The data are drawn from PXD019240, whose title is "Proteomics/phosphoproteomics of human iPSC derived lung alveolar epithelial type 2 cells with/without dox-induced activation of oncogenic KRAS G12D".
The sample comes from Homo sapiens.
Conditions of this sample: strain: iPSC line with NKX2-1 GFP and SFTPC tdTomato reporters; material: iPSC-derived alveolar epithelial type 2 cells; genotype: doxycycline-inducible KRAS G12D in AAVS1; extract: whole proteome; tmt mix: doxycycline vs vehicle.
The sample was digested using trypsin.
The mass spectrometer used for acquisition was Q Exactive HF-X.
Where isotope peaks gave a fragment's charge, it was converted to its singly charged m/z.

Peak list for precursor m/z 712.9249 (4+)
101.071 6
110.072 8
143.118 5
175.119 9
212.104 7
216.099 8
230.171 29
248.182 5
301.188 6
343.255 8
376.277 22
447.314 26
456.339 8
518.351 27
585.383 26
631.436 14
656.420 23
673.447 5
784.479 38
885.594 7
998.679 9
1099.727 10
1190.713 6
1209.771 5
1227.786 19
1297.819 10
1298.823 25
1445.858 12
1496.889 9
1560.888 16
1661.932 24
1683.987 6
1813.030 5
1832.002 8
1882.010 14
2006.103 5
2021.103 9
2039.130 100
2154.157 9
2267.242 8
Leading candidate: [+229.1629]-K[+229.1629]AVQLTQAM[+15.9949]DTSTVGVLLAAK[+229.1629] [0.99]
Formula: C117[13C]12H225N28[15N]3O37S
Monoisotopic mass: 2847.6712 Da
Bond coverage: 13 of 20
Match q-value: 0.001
From protein: Protein transport protein Sec31A (SEC31A, O94979)
Location: 729-749
Protein's organism: Homo sapiens
Residues the ladder does not order: K1-Q4, S12-G15, V16-L17
Ion assignments: 101.071 -> immonium Q | 230.171 -> tag ion | 376.277 -> y1 | 447.314 -> y2 | 518.351 -> y3 | 585.383 -> y10-18^2 | 631.436 -> y4 | 885.594 -> b4 | 998.679 -> b5 | 1099.727 -> b6 | 1209.771 -> b7-18 | 1227.786 -> b7 | 1298.823 -> b8 | 1445.858 -> b9 | 1496.889 -> b10-64 | 1560.888 -> b10 | 1661.932 -> b11 | 1832.002 -> b13-18 | 2006.103 -> b15